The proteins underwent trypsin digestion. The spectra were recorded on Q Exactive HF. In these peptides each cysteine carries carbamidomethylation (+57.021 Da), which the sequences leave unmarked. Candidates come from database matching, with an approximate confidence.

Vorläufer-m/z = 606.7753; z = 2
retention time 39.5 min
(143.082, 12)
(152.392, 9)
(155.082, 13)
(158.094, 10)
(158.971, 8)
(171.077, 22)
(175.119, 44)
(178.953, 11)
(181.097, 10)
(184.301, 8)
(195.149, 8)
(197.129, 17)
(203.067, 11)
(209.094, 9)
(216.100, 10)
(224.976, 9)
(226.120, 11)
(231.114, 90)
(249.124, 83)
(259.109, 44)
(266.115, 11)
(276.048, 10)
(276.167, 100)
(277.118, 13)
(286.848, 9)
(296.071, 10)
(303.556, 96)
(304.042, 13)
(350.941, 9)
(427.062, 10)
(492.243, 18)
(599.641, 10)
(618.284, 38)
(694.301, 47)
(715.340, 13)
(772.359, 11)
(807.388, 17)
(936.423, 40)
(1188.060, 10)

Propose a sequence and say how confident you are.
EFEISDTDTR
Posterior probability: 0.99

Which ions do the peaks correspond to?
276.167 (y2), 249.124 (a2), 694.301 (y6), 175.119 (y1), 259.109 (b2-H2O), 936.423 (y8), 492.243 (y4), 807.388 (y7), 277.118 (b2), 203.067 (int. SD), 158.094 (y1-NH3)